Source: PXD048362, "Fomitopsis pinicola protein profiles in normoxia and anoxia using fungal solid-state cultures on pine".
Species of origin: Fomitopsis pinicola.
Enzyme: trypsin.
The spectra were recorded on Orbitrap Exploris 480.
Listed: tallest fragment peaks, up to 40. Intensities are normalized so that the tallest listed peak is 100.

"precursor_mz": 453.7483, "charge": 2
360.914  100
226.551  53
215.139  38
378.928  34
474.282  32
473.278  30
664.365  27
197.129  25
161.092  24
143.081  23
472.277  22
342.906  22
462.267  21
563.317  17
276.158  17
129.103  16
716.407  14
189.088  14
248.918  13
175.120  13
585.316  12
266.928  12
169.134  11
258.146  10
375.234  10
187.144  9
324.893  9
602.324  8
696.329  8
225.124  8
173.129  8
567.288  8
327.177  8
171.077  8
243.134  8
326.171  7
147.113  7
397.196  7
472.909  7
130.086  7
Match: ELTTSVTR
Posterior probability: 99%
Next best: n/a
Bond coverage: 5 of 7
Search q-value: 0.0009
Residues the ladder does not order: E1-L2, V6-T7
Fragment ions: 175.120 (y(1)); 215.139 (a(2)); 225.124 (b(2)-H2O); 243.134 (b(2)); 326.171 (b(3)-H2O); 375.234 (y(3)); 462.267 (y(4)); 563.317 (y(5)); 664.365 (y(6))